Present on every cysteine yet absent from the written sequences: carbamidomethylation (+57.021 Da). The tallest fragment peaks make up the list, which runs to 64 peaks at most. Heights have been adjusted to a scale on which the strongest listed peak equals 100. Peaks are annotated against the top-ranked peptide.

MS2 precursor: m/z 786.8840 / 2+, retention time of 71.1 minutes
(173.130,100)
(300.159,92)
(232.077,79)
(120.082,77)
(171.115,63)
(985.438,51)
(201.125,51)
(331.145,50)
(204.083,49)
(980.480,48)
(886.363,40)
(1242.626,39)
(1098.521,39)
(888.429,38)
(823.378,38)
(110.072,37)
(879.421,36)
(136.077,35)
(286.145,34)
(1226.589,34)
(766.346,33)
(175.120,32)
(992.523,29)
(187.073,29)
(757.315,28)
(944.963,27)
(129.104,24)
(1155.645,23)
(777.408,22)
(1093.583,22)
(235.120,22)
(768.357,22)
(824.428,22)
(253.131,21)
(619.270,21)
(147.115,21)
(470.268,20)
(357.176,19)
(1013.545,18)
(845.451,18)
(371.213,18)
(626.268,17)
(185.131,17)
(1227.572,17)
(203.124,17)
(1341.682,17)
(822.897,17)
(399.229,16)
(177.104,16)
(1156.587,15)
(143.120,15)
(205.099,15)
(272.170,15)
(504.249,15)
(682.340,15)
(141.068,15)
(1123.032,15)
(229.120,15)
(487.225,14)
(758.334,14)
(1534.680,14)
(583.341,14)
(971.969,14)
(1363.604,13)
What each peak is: 147.115 is y1 +K | 504.249 is y4 +QND | 619.270 is y5 +D | 766.346 is y6 +F | 879.421 is y7 +L | 992.523 is y8 +L | 1242.626 is y10 +SY | 1341.682 is y11 +V | 232.077 is b2 +CA | 331.145 is b3 +V | 129.104 is y1-H2O | 487.225 is y4-NH3 | 204.083 is a2 | 120.082 is imm F | 136.077 is imm Y
Leading candidate: CAVSYLLFDQNDK [0.99]
PTMs: only the fixed ones; Chemical formula: C69H105N17O23S; Theoretical neutral mass: 1571.7290 Da; Matched intensity: 29%; Species: Homo sapiens; Observed mass: 1571.753 Da; Residues whose order the peaks leave open: C1-A2, S4-Y5, Q10-D12

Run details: Source organism: Homo sapiens. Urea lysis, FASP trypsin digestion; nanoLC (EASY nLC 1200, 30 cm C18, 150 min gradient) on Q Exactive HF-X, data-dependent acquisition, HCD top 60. Conditions of this sample: strain: HK-2; material: cells. Proteins were proteolysed with trypsin. Ion dissociation was performed by HCD.